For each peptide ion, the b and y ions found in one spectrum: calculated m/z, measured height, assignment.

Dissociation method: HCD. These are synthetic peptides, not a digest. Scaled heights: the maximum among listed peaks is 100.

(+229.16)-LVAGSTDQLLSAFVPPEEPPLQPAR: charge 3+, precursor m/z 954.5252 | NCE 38
175.1190, 18 "y1"
343.2088, 15 "y3"
343.2543, 16 "b1"
389.7321, 13 "y7^2"
442.3227, 17 "b2"
513.3598, 21 "b3"
567.3011, 13 "y10^2"
570.3813, 10 "b4"
615.8275, 73 "y11^2"
657.4133, 19 "b5"
681.4042, 8 "y6"
758.4610, 19 "b6"
778.4570, 81 "y7"
873.4879, 29 "b7"
874.4725, 11 "y16^2"
907.4996, 11 "y8"
1001.5465, 82 "b8"
1036.5422, 12 "y9"
1114.6306, 30 "b9"
1133.5950, 10 "y10"
1227.7146, 9 "b10"
1230.6477, 100 "y11"

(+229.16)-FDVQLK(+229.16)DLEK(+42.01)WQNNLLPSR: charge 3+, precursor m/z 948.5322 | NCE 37
175.1190, 31 "y1"
359.2037, 73 "y3"
377.2386, 7 "b1"
472.2878, 23 "y4"
492.2656, 64 "b2"
585.3719, 11 "y5"
591.3340, 16 "b3"
652.8843, 100 "b7^2"
699.4148, 8 "y6"
709.4264, 14 "b8^2"
719.3926, 25 "b4"
773.9477, 39 "b9^2"
813.4577, 21 "y7"
832.4766, 12 "b5"
859.0005, 53 "b10^2"
941.5163, 17 "y8"
952.0401, 20 "b11^2"
1016.0694, 14 "b12^2"
1127.5956, 24 "y9"
1130.1123, 14 "b14^2"
1176.6655, 13 "y17^2"
1186.6544, 7 "b15^2"
1234.1790, 7 "y18^2"
1243.1964, 7 "b16^2"
1297.7012, 19 "y10"
1335.2388, 6 "b18^2"
1539.8278, 17 "y12"

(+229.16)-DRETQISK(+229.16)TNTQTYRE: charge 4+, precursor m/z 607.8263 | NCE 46
148.0604, 19 "y1"
251.1528, 82 "b2^2"
304.1616, 32 "y2"
315.6741, 43 "b3^2"
345.1971, 84 "b1"
366.1979, 14 "b4^2"
430.2272, 97 "b5^2"
467.2249, 44 "y3"
472.9452, 35 "b8^3"
486.7692, 21 "b6^2"
501.2982, 22 "b2"
506.6278, 30 "b9^3"
530.2852, 30 "b7^2"
544.6421, 100 "b10^3"
568.2725, 69 "y4"
578.3246, 60 "b11^3"
621.0109, 47 "b12^3"
630.3409, 16 "b3"
685.3673, 21 "y9^2"
696.3311, 79 "y5"
709.0479, 25 "b14^3"
728.8833, 61 "y10^2"
731.3885, 32 "b4"
785.4254, 48 "y11^2"
797.3788, 75 "y6"
816.4595, 19 "b10^2"
859.4471, 49 "b5"
899.9785, 18 "y13^2"
911.4218, 45 "y7"
1012.4694, 77 "y8"
1059.5632, 23 "b7"

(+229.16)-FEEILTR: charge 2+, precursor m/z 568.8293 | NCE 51
175.1190, 83 "y1"
276.1666, 13 "y2"
377.2386, 38 "b1"
389.2507, 8 "y3"
502.3347, 11 "y4"
506.2812, 98 "b2"
631.3774, 6 "y5"
635.3238, 100 "b3"
748.4079, 9 "b4"
760.4199, 3 "y6"

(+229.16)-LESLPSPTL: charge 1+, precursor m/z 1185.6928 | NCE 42
233.1496, 10 "y2"
330.2024, 12 "y3"
343.2543, 39 "b1"
417.2344, 3 "y4"
472.2969, 100 "b2"
559.3289, 78 "b3"
672.4130, 13 "b4"
769.4657, 2 "b5"

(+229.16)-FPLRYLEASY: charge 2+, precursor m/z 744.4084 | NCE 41
182.0812, 37 "y1"
269.1132, 29 "y2"
340.1503, 2 "y3"
377.2386, 100 "b1"
453.7736, 6 "b5^2"
474.2914, 11 "b2"
510.3156, 6 "b6^2"
574.8369, 41 "b7^2"
587.3754, 27 "b3"
610.3555, 9 "b8^2"
653.8715, 7 "b9^2"
743.4766, 4 "b4"
901.4414, 9 "y7"
906.5399, 4 "b5"
1014.5255, 5 "y8"
1111.5782, 81 "y9"
1148.6665, 14 "b7"

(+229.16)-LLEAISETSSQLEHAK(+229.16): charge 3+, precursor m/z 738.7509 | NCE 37
292.6895, 41 "y3^2"
343.2543, 55 "b1"
357.2108, 8 "y4^2"
376.2757, 100 "y1"
413.7528, 8 "y5^2"
447.3128, 74 "y2"
456.3383, 17 "b2"
564.8141, 8 "y8^2"
584.3718, 56 "y3"
585.3809, 34 "b3"
615.3380, 8 "y9^2"
656.4180, 39 "b4"
713.4144, 31 "y4"
769.5021, 49 "b5"
779.9174, 4 "y12^2"
826.4984, 21 "y5"
856.5341, 24 "b6"
884.4700, 6 "b14^2"
954.5570, 6 "y6"
985.5767, 23 "b7"
1041.5890, 7 "y7"
1086.6244, 12 "b8"
1128.6211, 7 "y8"
1173.6565, 5 "b9"
1260.6885, 5 "b10"
1388.7471, 6 "b11"
1630.8737, 6 "b13"

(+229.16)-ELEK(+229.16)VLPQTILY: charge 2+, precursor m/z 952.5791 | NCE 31
182.0812, 2 "y1"
295.1652, 8 "y2"
359.2128, 7 "b1"
472.2969, 3 "b2"
509.2970, 1 "y4"
585.8785, 100 "b6^2"
601.3395, 7 "b3"
634.4049, 7 "b7^2"
698.4342, 50 "b8^2"
734.4083, 12 "y6"
748.9581, 99 "b9^2"
805.5001, 54 "b10^2"
847.4924, 1 "y7"
862.0421, 33 "b11^2"
958.5974, 8 "b4"
1057.6658, 16 "b5"
1170.7499, 33 "b6"
1303.8187, 1 "y9"
1395.8612, 3 "b8"
1496.9088, 1 "b9"